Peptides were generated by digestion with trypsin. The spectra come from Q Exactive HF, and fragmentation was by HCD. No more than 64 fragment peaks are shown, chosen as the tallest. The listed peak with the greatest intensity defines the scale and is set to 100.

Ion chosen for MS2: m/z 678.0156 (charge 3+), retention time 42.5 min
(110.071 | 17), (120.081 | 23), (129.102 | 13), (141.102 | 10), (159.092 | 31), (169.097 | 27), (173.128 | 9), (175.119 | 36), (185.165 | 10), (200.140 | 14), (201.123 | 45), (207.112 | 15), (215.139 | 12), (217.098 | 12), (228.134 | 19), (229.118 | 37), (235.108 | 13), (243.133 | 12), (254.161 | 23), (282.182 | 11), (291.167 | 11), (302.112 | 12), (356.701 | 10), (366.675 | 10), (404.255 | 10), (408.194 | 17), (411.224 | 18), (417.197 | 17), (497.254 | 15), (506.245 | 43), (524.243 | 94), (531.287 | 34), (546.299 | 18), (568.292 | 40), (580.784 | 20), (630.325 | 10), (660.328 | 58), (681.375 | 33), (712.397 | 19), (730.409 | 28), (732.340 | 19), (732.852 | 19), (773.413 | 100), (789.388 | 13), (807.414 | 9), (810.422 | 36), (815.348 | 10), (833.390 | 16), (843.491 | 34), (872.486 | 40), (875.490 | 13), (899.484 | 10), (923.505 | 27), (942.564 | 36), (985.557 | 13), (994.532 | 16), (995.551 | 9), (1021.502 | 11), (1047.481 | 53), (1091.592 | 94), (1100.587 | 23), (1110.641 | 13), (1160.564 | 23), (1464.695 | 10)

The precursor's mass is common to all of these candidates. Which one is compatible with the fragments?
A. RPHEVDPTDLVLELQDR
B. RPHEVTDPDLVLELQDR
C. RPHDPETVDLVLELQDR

Option C: RPHDPETVDLVLELQDR.

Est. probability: 0.99
Assigned peaks:
* 773.413 = y6
* 524.243 = b9²⁺
* 660.328 = y5
* 1047.481 = b9
* 201.123 = internal TV
* 506.245 = b4
* 872.486 = y7
* 229.118 = internal DL
* 175.119 = y1
* 531.287 = y4
* 1100.587 = y9
* 254.161 = b2
* 1160.564 = b10
* 580.784 = b10²⁺
* 732.340 = b6
* 417.197 = b7²⁺
* 408.194 = b7-H2O²⁺
* 110.071 = Imm-H
* 833.390 = b7
* 985.557 = y8
* 243.133 = internal LE
* 215.139 = internal LE-CO
* 366.675 = b6²⁺
* 630.325 = b11²⁺
* 173.128 = internal TV-CO
Probably mixed in: KISSVQSIVPALEIANAHR/3 at m/z 678.39, with y4 497.254, y5 568.292, y6 681.375, b7 730.409, y7 810.422, b8 843.491, y8 923.505, b9 942.564, y10 1091.592, b11 1110.641